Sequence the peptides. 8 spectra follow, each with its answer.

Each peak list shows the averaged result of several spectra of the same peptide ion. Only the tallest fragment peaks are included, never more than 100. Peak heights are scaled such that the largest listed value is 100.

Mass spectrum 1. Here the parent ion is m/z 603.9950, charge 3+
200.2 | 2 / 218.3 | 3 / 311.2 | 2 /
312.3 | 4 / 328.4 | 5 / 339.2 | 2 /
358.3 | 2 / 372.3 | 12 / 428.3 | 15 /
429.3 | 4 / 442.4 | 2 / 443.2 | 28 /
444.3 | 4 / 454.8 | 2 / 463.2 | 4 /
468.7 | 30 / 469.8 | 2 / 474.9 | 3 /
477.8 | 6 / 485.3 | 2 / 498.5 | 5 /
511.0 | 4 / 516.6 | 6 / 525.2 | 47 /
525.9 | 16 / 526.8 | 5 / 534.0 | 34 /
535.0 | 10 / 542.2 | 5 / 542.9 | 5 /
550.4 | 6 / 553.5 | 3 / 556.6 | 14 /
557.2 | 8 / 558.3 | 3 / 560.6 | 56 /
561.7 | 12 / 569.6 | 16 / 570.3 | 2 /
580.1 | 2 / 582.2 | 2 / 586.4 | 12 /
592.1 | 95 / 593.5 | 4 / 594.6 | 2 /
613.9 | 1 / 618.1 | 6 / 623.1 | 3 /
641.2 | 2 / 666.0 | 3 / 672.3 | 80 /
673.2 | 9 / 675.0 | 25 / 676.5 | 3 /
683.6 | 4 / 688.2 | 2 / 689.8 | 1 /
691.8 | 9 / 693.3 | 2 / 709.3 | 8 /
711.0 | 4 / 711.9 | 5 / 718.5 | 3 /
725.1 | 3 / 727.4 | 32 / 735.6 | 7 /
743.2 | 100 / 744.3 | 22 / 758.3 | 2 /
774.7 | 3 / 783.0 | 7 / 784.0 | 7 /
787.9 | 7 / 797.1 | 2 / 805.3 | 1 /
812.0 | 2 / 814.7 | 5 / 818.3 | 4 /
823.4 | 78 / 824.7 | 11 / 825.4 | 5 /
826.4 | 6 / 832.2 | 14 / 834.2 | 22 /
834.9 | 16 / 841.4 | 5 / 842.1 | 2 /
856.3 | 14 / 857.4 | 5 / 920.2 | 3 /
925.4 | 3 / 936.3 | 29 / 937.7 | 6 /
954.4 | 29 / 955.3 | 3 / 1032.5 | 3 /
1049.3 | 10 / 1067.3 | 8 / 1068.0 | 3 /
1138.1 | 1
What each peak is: y4 (443.2); y5 +N (557.2); y6 +D (672.3); y7 +A (743.2); y7 2+ (372.3); y8 +L (856.3); y10 2+ +NL (542.2); y13 2+ +DAI (691.8); y15 2+ +LA (784.0); y16 2+ +T (834.2); b5 (428.3); b9 (841.4); b10 +L (954.4); b12 2+ +LA (569.6); b17 2+ (832.2); b8-H2O (709.3); b10-H2O 2+ (468.7); b12-H2O 2+ (560.6); b11-H2O 2+ or b6-H2O (525.2); b11 2+ or y10-NH3 2+ (534.0); b8 or y14 2+ (727.4); b17-H2O 2+ or b9-H2O (823.4); b5 isotope (429.3); y4 isotope (444.3); y5 isotope (558.3); y6 isotope (673.2); y7 isotope (744.3); y8 isotope (857.4); b10 isotope (955.3)
Proposed sequence: AATLADAINLLADNPQAK
Chance of being right: 99%

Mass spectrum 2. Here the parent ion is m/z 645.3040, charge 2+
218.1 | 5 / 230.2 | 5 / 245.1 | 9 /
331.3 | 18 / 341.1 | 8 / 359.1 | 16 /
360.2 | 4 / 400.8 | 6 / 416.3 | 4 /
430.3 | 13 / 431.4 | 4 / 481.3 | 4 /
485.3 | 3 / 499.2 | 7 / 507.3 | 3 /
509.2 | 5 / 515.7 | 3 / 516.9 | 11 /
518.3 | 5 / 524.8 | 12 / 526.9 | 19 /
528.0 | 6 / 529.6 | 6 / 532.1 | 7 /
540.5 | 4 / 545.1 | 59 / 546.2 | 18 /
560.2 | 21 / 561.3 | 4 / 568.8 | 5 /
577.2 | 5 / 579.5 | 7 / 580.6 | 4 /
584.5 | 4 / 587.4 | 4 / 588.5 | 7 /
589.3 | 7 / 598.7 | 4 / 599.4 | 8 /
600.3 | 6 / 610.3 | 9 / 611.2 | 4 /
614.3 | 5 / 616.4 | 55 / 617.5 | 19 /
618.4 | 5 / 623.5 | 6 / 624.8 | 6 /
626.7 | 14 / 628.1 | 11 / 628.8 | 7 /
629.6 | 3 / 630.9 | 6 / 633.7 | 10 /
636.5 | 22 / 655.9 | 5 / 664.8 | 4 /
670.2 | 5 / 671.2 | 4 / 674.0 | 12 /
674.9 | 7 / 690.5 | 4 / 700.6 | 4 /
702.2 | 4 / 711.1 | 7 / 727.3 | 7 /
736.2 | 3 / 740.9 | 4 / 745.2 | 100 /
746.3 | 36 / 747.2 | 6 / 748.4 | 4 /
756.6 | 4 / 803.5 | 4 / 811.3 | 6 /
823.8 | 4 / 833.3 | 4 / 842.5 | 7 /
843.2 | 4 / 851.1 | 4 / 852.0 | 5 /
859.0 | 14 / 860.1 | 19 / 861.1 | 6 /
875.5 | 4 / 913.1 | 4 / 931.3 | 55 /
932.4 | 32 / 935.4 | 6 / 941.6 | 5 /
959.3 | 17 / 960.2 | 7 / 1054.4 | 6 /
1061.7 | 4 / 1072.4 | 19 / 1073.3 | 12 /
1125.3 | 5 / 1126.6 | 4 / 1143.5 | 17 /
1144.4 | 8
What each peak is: y2 +AK (218.1); y3 +L (331.3); y4 +V (430.3); y6 +AD (616.4); y8 +WE (931.3); b4 (359.1); b5 +W (545.1); b6 +E (674.0); b8 +AD (860.1); b9 +V (959.3); b10 +L (1072.4); b11 +A (1143.5); b4-H2O (341.1); b10-H2O (1054.4); y7 or b7 (745.2); parent-H2O 2+ (636.5); b4 isotope (360.2); y4 isotope (431.4); b5 isotope (546.2); y6 isotope (617.5); b8 isotope (861.1); y8 isotope (932.4); b9 isotope (960.2); b10 isotope (1073.3); b11 isotope (1144.4)
Proposed sequence: GGDEWEADVLAK
Chance of being right: 99%

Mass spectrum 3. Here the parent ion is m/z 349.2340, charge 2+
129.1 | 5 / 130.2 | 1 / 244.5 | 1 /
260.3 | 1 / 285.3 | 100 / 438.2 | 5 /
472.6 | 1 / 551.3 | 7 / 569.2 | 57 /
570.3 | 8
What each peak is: y2 +IK (260.3); y5 +PIV (569.2); y5 2+ (285.3); b5 (438.2); b6 +I (551.3); y5 isotope (570.3)
Proposed sequence: GAPIVIK
Chance of being right: 98%

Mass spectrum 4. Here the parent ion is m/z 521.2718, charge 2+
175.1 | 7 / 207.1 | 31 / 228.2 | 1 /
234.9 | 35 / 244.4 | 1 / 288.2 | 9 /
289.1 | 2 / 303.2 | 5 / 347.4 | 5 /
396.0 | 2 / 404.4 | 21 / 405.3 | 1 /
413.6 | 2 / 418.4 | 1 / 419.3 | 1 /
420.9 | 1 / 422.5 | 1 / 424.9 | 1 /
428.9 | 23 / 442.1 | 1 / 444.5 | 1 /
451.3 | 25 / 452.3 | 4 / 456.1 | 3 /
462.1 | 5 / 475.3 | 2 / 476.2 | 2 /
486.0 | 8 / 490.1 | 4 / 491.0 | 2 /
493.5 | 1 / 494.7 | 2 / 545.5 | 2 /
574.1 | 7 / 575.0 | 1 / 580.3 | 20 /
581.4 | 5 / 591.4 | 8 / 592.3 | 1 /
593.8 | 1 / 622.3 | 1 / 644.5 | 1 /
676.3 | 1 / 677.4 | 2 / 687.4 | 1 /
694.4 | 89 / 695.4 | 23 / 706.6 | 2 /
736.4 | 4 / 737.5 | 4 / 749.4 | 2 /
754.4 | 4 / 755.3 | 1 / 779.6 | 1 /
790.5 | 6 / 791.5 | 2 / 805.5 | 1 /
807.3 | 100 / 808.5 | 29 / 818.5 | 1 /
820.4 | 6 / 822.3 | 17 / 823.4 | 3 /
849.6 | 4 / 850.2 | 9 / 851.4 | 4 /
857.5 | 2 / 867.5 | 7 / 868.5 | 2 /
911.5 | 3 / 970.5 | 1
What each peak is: y1 +R (175.1); y2 +L (288.2); y3 +Y (451.3); y4 +E (580.3); y5 +N (694.4); y6 +L (807.3); y6 2+ (404.4); y7 2+ +Y (486.0); b2 +AY (234.9); b4 +LN (462.1); b5 +E (591.4); b6 +Y (754.4); b7 +L (867.5); y5-NH3 (677.4); y6-NH3 (790.5); b5-NH3 (574.1); b6-H2O (736.4); b7-H2O (849.6); b7-NH3 (850.2); a2 (207.1); y3 isotope (452.3); b5-NH3 isotope (575.0); y4 isotope (581.4); b5 isotope (592.3); y5 isotope (695.4); b6 isotope (755.3); y6-NH3 isotope (791.5); b7 isotope (868.5)
Proposed sequence: AYLNEYLR
Chance of being right: 99%

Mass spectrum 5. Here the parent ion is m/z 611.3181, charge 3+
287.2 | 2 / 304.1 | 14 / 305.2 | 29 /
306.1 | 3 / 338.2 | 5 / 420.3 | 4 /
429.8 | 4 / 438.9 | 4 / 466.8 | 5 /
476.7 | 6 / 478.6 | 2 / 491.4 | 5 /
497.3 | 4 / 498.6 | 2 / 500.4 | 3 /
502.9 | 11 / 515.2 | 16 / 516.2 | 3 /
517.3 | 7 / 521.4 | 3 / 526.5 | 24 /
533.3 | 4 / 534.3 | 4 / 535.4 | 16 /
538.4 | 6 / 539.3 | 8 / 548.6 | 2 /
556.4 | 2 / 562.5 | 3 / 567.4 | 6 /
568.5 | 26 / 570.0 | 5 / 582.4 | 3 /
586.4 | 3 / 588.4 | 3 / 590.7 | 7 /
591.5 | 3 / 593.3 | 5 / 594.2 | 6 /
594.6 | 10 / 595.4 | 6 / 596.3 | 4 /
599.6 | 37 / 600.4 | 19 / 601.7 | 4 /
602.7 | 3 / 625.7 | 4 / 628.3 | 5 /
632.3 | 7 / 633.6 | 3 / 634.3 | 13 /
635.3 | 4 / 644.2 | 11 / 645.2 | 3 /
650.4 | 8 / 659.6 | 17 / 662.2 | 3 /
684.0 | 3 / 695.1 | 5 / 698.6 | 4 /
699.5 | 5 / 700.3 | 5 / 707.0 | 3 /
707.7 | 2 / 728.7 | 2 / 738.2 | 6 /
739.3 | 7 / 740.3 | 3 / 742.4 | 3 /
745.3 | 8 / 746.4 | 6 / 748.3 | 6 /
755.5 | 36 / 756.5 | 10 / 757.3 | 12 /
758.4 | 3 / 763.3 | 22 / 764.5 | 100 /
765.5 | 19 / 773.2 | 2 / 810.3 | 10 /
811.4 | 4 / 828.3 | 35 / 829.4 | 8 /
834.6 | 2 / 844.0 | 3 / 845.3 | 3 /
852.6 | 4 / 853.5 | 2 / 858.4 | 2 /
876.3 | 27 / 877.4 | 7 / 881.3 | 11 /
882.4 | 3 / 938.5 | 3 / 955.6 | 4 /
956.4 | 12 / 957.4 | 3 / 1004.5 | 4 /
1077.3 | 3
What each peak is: y3 +TGK (305.2); y5 +LD (533.3); y6 +T (634.3); y7 +E (763.3); y8 +L (876.3); y9 +K (1004.5); y9 2+ (502.9); y11 2+ +LA (594.6); y12 2+ +E (659.6); y15 3+ +RND (568.5); b4 (515.2); b5 +E (644.2); b6 +L (757.3); b7 +A (828.3); b8 +K (956.4); b9 2+ +L (535.4); b10 2+ +E (599.6); b13 2+ +TLD (764.5); y7-H2O (745.3); b6-H2O (739.3); b7-H2O (810.3); b9-H2O 2+ (526.5); b13-H2O 2+ (755.5); y6 isotope (635.3); b5 isotope (645.2); b6 isotope (758.4); b7 isotope (829.4); y8 isotope (877.4); b8 isotope (957.4)
Proposed sequence: ERNDELAKLETLDTGK
Chance of being right: 99%

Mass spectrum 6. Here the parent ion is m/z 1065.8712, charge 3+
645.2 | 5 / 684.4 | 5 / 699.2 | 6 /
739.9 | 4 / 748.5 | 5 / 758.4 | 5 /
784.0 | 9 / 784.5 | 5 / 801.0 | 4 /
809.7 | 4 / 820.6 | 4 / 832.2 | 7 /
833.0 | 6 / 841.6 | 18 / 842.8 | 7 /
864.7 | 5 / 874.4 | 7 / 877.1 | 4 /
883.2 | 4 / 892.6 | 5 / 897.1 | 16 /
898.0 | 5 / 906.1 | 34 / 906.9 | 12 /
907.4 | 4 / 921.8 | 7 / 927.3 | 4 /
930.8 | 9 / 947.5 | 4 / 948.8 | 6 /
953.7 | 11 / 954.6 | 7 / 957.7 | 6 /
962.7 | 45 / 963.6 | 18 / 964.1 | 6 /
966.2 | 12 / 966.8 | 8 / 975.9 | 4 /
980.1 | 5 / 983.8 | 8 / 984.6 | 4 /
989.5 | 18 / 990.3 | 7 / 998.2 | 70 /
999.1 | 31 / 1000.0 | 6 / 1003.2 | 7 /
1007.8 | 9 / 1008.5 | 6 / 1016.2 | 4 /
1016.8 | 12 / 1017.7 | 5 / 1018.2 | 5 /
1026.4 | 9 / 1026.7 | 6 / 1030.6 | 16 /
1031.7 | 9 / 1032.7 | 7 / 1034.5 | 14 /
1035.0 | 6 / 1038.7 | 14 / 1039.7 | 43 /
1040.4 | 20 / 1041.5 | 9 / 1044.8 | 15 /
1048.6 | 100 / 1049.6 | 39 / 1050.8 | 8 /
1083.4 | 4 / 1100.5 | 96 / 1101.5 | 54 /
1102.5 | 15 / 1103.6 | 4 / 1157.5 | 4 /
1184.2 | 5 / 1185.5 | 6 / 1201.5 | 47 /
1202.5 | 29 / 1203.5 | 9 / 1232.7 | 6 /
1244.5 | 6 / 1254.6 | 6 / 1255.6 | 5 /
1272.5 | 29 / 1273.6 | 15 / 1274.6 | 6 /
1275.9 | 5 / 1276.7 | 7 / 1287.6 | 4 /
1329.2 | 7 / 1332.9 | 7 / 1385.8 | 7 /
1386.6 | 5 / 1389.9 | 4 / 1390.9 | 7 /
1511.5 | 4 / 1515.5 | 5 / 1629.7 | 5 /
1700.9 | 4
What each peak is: y5 (645.2); y6 +I (758.4); y10 (1100.5); y11 +T (1201.5); y12 +A (1272.5); y13 +L (1385.8); y15 +DE (1629.7); y16 +A (1700.9); y23 2+ (1232.7); b14 2+ (784.0); b15 2+ +D (841.6); b16 2+ +E (906.1); b17 2+ +L (962.7); b18 2+ +A (998.2); b19 2+ +T (1048.6); b28 3+ (1007.8); y12-H2O (1254.6); b10-NH3 (1185.5); b16-H2O 2+ (897.1); b19-H2O 2+ or b9 (1039.7); y10 isotope (1101.5); y12 isotope (1273.6)
Proposed sequence: ELLTQM[+15.9949]GHLYGHVADELATPSSAILDIER
Chance of being right: 98%

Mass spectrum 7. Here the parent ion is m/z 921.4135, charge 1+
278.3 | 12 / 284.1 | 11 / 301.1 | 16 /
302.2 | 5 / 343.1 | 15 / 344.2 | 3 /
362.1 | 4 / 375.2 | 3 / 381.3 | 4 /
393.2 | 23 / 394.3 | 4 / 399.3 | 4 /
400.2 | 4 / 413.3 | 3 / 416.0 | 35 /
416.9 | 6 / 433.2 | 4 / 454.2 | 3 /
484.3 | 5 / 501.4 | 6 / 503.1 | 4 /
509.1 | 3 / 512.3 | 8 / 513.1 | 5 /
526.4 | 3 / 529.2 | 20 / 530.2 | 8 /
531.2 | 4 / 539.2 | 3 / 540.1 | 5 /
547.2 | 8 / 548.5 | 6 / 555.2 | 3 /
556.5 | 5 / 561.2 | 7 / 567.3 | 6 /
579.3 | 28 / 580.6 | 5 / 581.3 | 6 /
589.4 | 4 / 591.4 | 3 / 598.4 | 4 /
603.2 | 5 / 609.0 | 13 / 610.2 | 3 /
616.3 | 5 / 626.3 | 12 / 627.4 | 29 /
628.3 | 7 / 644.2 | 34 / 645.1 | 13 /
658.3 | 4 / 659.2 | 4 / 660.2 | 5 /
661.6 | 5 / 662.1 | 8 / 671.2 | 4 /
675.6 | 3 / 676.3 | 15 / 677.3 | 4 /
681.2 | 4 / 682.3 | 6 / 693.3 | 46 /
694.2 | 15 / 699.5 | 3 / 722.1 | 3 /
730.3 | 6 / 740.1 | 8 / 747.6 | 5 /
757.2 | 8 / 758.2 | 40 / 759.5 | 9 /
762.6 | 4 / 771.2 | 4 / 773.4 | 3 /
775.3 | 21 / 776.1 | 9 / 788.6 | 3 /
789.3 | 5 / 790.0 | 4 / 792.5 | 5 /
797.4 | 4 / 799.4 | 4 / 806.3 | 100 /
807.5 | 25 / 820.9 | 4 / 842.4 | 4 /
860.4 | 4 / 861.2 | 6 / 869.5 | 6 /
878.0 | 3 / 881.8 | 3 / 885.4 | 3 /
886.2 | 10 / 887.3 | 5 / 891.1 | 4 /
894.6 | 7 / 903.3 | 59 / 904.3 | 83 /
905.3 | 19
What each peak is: y3 +DMK (393.2); y4 +W (579.3); y5 +N (693.3); y6 +I (806.3); b3 +DIN (343.1); b4 +W (529.2); b5 +D (644.2); b6 +M (775.3); y5-NH3 (676.3); b5-H2O (626.3); parent-H2O (903.3); parent-NH3 (904.3); y3 isotope (394.3); b4 isotope (530.2); b5 isotope (645.1); y5-NH3 isotope (677.3); y5 isotope (694.2)
Proposed sequence: DINWDMK
Chance of being right: 99%

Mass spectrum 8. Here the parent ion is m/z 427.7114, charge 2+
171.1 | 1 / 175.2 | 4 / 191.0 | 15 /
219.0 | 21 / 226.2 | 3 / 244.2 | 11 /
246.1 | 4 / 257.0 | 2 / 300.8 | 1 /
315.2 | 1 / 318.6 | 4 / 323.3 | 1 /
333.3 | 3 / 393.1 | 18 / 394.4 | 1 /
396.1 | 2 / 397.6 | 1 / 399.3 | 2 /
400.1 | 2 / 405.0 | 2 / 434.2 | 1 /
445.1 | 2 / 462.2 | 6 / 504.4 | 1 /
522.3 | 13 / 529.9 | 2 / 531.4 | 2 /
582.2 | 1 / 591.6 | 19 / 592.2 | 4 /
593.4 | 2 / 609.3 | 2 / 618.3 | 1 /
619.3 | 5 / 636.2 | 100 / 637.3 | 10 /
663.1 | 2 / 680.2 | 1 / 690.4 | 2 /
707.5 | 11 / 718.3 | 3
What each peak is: y1 +R (175.2); y2 +A (246.1); y3 +F (393.1); y4 +E (522.3); y5 +N (636.2); y5 2+ (318.6); y6 +A (707.5); b2 +FA (219.0); b3 +N (333.3); b4 +E (462.2); y5-NH3 (619.3); y6-NH3 (690.4); b4-NH3 (445.1); b5-NH3 (592.2); a2 (191.0); y5 isotope (637.3)
Proposed sequence: FANEFAR
Chance of being right: 99%

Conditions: The biological material was derived from Escherichia coli. Acquired with CID fragmentation. Fragments were measured at unit resolution, so match them within 0.5 m/z.